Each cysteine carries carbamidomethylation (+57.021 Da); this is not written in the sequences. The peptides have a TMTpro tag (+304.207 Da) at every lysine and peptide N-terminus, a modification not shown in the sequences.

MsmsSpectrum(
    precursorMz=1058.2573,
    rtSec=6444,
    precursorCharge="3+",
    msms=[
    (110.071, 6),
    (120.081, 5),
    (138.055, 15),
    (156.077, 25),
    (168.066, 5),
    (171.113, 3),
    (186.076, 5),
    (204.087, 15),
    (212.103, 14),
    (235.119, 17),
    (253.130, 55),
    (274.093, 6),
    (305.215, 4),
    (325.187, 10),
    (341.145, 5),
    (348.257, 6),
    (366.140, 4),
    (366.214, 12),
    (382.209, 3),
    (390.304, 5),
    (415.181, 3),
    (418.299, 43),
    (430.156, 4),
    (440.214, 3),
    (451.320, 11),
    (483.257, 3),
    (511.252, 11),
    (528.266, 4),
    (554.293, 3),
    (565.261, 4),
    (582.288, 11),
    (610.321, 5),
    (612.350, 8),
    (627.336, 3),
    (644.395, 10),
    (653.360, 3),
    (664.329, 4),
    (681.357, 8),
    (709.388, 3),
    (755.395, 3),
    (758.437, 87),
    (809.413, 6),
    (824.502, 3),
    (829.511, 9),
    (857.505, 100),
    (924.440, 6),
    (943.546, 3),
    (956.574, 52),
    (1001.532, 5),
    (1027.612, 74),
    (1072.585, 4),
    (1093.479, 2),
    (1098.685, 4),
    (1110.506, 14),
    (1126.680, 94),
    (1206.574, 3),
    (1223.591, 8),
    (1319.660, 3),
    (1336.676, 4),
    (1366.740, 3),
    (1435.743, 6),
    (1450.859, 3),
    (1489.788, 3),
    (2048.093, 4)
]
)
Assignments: y1+ +H at 156.077, y2+ +P at 253.130, y3+ +I at 366.214, y5+ +FV at 612.350, y7+ +LV at 824.502, y12+ at 1366.740, b1+ +L at 418.299, b3+ +PE at 644.395, b4+ +N at 758.437, b5+ +V at 857.505, b6+ +V at 956.574, b7+ +A at 1027.612, b8+ +V at 1126.680, b11+ +PNL at 1450.859, y2-H2O+ at 235.119, a1+ at 390.304, a5+ at 829.511, a8+ at 1098.685, int VA at 171.113, int PN at 212.103, int PNL at 325.187, int PEN at 341.145, int AVPN at 382.209, int DADL at 415.181, int QDAD at 430.156, int PENV at 440.214, int PNLGE at 511.252, int PNLGEA at 582.288, int PENVVA at 610.321, imm H at 110.071, imm F at 120.081, cleaved tag at 305.215
Ranking:
* LPENVVAVPNLGEAVQDADLLVFVIPH: 99%
Theoretical neutral mass: 3171.7504 Da
Precursor error: -0.1 ppm
Explained intensity: 80%
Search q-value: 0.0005
Neutral mass: 3171.750 Da
Peptide ends: one end was not made by the enzyme
Order taken from the database: P2-E3, P9-L11, G12-V15, Q16-L20, L21-V22, F23-V24

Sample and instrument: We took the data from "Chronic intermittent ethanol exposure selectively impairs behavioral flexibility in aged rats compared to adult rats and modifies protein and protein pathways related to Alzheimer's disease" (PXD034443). Biological source: Rattus norvegicus. Sample details: material: hippocampus; time: aged (70 weeks old at start); tmt mix: ethanol gavage and water gavage rats; fraction: 4. Peptides were generated by digestion with trypsin. Run on Q Exactive HF.